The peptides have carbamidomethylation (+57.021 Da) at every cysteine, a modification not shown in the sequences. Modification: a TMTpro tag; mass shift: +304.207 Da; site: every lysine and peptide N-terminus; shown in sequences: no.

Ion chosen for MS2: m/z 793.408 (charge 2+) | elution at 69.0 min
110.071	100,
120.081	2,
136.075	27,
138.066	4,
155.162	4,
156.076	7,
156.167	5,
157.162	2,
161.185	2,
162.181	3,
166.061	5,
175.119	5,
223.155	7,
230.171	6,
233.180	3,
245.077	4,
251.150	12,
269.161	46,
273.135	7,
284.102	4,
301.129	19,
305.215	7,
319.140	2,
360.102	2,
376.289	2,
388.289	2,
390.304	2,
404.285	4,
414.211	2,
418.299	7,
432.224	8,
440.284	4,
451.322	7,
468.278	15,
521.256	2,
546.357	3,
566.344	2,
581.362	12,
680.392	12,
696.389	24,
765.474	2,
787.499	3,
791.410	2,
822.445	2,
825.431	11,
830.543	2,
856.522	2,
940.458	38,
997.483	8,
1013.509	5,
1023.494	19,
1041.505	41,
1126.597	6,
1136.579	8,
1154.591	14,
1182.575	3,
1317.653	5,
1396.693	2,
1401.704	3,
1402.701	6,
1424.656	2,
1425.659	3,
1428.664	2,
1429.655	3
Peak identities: {"y2": 269.161, "y3": 432.224, "b1": 468.278, "b2": 581.362, "b3": 696.389, "b4": 825.431, "b5": 940.458, "b6": 1041.505, "b7": 1154.591, "b8": 1317.653, "y2-H2O": 251.150, "y3-H2O": 414.211, "b6-H2O": 1023.494, "b7-H2O": 1136.579, "a1": 440.284, "a6": 1013.509, "a7": 1126.597, "internal DE": 245.077, "internal YH-CO": 273.135, "internal YH": 301.129, "internal DED": 360.102, "immonium H": 110.071, "immonium Y": 136.075, "cleaved tag": 305.215}
First choice: YLDEDTIYHL (0.99)
Modifications: only the fixed ones; Formula: C67[13C]7H109N13[15N]2O23; Share of listed intensity explained: 75%; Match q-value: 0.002; Cleavage: one end was not made by the enzyme; Order not shown by the fragments: H9-L10

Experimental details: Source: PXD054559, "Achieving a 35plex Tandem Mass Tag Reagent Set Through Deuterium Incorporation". The origin of the sample is Homo sapiens. Recorded for this sample: material: cells. Digest: trypsin. Method used for fragmentation: HCD.